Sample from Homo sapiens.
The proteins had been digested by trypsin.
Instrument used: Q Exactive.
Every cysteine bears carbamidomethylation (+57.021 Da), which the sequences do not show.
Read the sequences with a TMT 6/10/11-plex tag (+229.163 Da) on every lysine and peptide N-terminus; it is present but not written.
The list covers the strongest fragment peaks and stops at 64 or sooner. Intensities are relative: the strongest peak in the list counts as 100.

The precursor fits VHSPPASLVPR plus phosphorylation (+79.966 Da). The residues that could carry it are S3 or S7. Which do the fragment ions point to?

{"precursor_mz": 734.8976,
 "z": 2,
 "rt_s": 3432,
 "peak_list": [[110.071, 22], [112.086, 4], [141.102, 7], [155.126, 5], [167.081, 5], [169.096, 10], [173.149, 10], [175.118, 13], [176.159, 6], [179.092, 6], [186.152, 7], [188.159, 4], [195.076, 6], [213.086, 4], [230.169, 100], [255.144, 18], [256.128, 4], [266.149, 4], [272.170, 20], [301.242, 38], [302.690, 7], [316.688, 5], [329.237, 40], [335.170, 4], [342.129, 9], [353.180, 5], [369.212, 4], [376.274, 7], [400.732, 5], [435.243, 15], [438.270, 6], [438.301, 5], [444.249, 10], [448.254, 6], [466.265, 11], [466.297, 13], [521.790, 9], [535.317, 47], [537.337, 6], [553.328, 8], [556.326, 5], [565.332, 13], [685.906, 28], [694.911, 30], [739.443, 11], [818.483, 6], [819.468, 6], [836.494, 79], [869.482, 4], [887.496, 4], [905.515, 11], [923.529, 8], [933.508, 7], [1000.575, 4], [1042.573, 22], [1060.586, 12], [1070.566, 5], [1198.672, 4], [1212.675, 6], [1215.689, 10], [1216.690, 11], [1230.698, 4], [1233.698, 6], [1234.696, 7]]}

ion(s): y_7+ at 739.443 and y_8+ at 836.494 | fits: S3 | does not fit: S7. The modification is placed on S3, which gives VHS(ph)PPASLVPR.

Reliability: 99%
Fragment ions: 110.071 -> immonium H | 112.086 -> immonium R-NH3 | 141.102 -> int. PA-CO | 169.096 -> int. PA | 175.118 -> y_1+ | 230.169 -> whole tag | 255.144 -> y_2-NH3+ | 256.128 -> int. PAS | 266.149 -> int. PPA | 272.170 -> y_2+ | 301.242 -> a_1+ | 329.237 -> b_1+ | 353.180 -> int. PPAS | 369.212 -> int. PASL | 400.732 -> b_6-H3PO4++ | 438.301 -> a_2+ | 444.249 -> b_7-H3PO4++ | 466.265 -> int. PPASL | 466.297 -> b_2+ | 521.790 -> y_10-H3PO4++ | 535.317 -> b_3-H3PO4+ | 565.332 -> int. PPASLV | 685.906 -> precursor-H3PO4++ | 739.443 -> y_7+ | 818.483 -> y_8-H2O+ | 819.468 -> y_8-NH3+ | 836.494 -> y_8+ | 887.496 -> b_7-H3PO4+ | 905.515 -> y_9-H3PO4+ | 1000.575 -> b_8-H3PO4+ | 1042.573 -> y_10-H3PO4+